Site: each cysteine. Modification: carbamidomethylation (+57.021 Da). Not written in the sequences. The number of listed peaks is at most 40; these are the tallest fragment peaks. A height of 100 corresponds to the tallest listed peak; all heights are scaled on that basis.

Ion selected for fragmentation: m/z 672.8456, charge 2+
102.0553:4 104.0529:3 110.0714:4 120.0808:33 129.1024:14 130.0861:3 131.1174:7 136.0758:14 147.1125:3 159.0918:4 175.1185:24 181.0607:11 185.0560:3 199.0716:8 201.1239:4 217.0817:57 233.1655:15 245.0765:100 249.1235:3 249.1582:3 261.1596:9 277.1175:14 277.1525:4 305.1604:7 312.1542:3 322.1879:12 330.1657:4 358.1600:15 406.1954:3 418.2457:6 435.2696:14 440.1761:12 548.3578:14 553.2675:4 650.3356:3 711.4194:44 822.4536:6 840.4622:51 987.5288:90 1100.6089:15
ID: DEIFEYIIFR - 99%
Modifications: none; Mass error: +0.4 ppm; Share of listed intensity explained: 87%; Bonds covered: 8 of 9; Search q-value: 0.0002; Protein: Uncharacterized protein (DPMN_170367, A0A9D4DW72); Location: 59-68; Order not shown by the fragments: D1-E2
Ion assignments: y1 175.12 | y2 322.19 | y3 435.27 | y4 548.36 | y5 711.42 | y6 840.46 | y7 987.53 | y8 1100.61 | b2 245.08 | b3 358.16 | y2-NH3 305.16 | y3-NH3 418.25 | y6-H2O 822.45 | a2 217.08 | a3 330.17 | int(IF-CO) 233.17 | int(FE-CO) 249.12 | int(YI-CO) 249.16 | int(IF) 261.16 | int(FE) 277.12 | int(YI) 277.15 | int(EYI) 406.20 | int(IFEY) 553.27 | imm. E 102.06 | imm. F 120.08 | imm. Y 136.08

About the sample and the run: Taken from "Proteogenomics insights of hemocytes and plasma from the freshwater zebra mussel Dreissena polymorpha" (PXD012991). Species: Dreissena polymorpha. Proteins run briefly into SDS-PAGE, excised as a single band, trypsin digested; peptides analysed by LC-MS/MS on a Q Exactive HF. Proteins were cut into peptides with trypsin.